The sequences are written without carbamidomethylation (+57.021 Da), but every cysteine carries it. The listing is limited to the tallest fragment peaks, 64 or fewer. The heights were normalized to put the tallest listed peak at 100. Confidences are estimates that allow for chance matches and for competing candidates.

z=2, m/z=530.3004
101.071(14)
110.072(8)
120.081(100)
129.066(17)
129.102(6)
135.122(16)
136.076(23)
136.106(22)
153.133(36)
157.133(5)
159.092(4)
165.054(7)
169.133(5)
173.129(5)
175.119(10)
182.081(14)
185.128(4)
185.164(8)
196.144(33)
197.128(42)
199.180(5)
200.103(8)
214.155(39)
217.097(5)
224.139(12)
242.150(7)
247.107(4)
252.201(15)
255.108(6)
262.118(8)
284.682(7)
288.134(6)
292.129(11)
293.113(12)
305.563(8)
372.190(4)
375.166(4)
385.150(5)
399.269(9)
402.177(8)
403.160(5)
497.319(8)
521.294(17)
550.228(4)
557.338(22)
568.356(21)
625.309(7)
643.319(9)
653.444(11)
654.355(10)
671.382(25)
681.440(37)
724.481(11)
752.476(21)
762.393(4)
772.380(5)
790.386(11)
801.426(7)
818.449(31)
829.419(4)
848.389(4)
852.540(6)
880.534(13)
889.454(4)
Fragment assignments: {"153.133": "y1", "252.201": "y2", "399.269": "y3", "557.338": "y5", "671.382": "y6", "818.449": "y7", "242.150": "b2", "135.122": "y1-H2O", "136.106": "y1-NH3", "654.355": "y6-NH3", "801.426": "y7-NH3", "224.139": "b2-H2O", "372.190": "b3-NH3", "643.319": "b6-H2O", "790.386": "b7-H2O", "889.454": "b8-H2O", "101.071": "a1", "214.155": "a2", "521.294": "precursor-H2O^2", "262.118": "internal-FN", "120.081": "imm. F"}
Proposed peptide: QIFNGTFVK[Label:13C(6)] (prob. 99%)
Chemical formula: C44[13C]6H76N12O13 | Error: +0.6 ppm | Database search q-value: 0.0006 | Protein match: Large ribosomal subunit protein uL30 (Rpl7, P14148) | Residues: 138-146 | Taxon: Mus musculus | Measured neutral mass: 1058.586 Da

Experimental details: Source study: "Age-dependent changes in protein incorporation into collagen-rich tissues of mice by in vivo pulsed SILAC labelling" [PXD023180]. Organism of origin: Mus musculus. The proteins were cleaved with trypsin. Dissociation method: HCD.